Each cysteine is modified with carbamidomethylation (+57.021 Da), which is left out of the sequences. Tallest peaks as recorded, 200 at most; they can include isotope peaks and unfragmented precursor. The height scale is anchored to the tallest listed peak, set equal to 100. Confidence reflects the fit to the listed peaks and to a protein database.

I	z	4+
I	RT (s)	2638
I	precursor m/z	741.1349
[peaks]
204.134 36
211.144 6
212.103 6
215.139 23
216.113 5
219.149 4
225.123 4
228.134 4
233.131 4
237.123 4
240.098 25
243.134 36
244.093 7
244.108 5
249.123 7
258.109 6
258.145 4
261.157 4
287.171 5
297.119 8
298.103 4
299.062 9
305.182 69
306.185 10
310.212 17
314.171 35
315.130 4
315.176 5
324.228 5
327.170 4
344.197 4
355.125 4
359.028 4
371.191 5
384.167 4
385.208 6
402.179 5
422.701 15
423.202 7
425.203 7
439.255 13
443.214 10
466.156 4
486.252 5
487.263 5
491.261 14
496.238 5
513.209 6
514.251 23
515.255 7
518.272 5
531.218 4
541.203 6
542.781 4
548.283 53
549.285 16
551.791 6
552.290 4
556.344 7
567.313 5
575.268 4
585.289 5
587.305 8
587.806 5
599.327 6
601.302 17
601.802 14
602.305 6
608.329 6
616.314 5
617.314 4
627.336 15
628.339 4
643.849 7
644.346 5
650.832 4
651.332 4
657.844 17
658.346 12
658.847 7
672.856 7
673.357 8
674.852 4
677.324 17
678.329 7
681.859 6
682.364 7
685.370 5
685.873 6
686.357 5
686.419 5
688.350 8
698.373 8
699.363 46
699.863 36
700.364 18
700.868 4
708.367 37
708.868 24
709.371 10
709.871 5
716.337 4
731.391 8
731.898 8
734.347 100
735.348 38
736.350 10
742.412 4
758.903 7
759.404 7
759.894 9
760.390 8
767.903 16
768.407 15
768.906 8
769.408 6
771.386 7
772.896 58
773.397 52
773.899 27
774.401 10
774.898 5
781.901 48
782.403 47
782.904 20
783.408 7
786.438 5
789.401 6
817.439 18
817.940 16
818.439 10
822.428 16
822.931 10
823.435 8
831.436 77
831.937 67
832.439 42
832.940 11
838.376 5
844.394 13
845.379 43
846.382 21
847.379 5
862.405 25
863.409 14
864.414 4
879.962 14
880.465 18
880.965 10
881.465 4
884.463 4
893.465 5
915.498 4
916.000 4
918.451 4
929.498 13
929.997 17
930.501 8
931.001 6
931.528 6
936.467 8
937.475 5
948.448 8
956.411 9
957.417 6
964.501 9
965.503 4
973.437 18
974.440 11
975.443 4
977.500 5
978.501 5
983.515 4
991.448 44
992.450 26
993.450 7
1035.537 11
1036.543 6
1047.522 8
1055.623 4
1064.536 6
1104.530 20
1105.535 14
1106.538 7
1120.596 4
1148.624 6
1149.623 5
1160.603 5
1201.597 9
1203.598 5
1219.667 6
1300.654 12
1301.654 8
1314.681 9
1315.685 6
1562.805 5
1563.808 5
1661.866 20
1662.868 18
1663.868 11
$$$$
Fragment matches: y2 at 204.134, y3 at 305.182, y4 at 491.261, y5 at 548.283, y6 at 677.324, y7 at 734.347, y8 at 862.405, y9 at 991.448, y10 at 1104.530, y11 at 1203.598, y12 at 1300.654, y12++ at 650.832, b3 at 314.171, b4 at 443.214, b5 at 514.251, b6 at 627.336, b7 at 698.373, b10 at 977.500, b11 at 1064.536, b12 at 1201.597, b12++ at 601.302, b13 at 1314.681, b13++ at 657.844, b14++ at 708.367, b15 at 1562.805, b15++ at 781.901, b16 at 1661.866, b16++ at 831.436, b17++ at 879.962, b18++ at 929.498, y3-H2O at 287.171, y7-H2O at 716.337, y8-H2O at 844.394, y8-NH3 at 845.379, y8-H2O++ at 422.701, y9-H2O at 973.437, b4-H2O at 425.203, b5-H2O at 496.238, b9-H2O at 822.428, b14-H2O++ at 699.363, b15-H2O++ at 772.896, a5 at 486.252, a11 at 1036.543, int. IT at 215.139, int. GW-CO at 216.113, int. EL-H2O at 225.123, int. EQ-H2O at 240.098, int. EL at 243.134, int. GEG at 244.093, int. GW at 244.108, int. TF at 249.123, int. EQ at 258.109, int. EQG-H2O at 297.119, int. PVI at 310.212, int. EQG at 315.130, int. FVP at 344.197, int. IEQ at 371.191, int. EAIA at 385.208, int. GWTG at 402.179, int. PVIE at 439.255, int. PVIEQ at 567.313, y3 M+1 at 306.185, b3 M+1 at 315.176, y8-H2O++ M+1 at 423.202, b5 M+1 at 515.255, y5 M+1 at 549.285, b12++ M+1 at 601.802, b12++ M+2 at 602.305, b6 M+1 at 628.339, y12++ M+1 at 651.332, b13++ M+1 at 658.346, b13++ M+2 at 658.847, y6 M+1 at 678.329, b14-H2O++ M+1 at 699.863, b14-H2O++ M+2 at 700.364, b14-H2O++ M+3 at 700.868, b14++ M+1 at 708.868, b14++ M+2 at 709.371, b14++ M+3 at 709.871, y7 M+1 at 735.348, y7 M+2 at 736.350, b15-H2O++ M+1 at 773.397, b15-H2O++ M+2 at 773.899, b15-H2O++ M+3 at 774.401, b15++ M+1 at 782.403, b15++ M+2 at 782.904, b15++ M+3 at 783.408, b9-H2O M+1 at 823.435, b16++ M+1 at 831.937, b16++ M+2 at 832.439, b16++ M+3 at 832.940, y8-NH3 M+1 at 846.382, y8-NH3 M+2 at 847.379, y8 M+1 at 863.409, y8 M+2 at 864.414, b17++ M+1 at 880.465, b17++ M+2 at 880.965, b17++ M+3 at 881.465, b18++ M+1 at 929.997, b18++ M+2 at 930.501, b18++ M+3 at 931.001, y9-H2O M+1 at 974.440, y9-H2O M+2 at 975.443, b10 M+1 at 978.501, y9 M+1 at 992.450, y9 M+2 at 993.450, y10 M+1 at 1105.535, y10 M+2 at 1106.538, y12 M+1 at 1301.654, b13 M+1 at 1315.685, b15 M+1 at 1563.808, b16 M+1 at 1662.868, b16 M+2 at 1663.868
Putative peptide: AELEAIAAAHSHITFVPVIEQGEGWTGK, probability 99%
Mods: none; Precursor error: +2.5 ppm; Explained intensity: 78%; Backbone bonds with an ion: 22 of 27; Organism: Aliivibrio salmonicida; Observed mass: 2960.510 Da; Order not fixed by the main ion series: A1-L3, A8-H10, G27-K28

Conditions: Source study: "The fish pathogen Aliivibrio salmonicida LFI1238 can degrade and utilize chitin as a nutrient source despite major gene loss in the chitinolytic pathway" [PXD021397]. Sample from Aliivibrio salmonicida LFI1238. Cleavage enzyme: trypsin. Peptides were fragmented with HCD and the spectra were recorded on Q Exactive.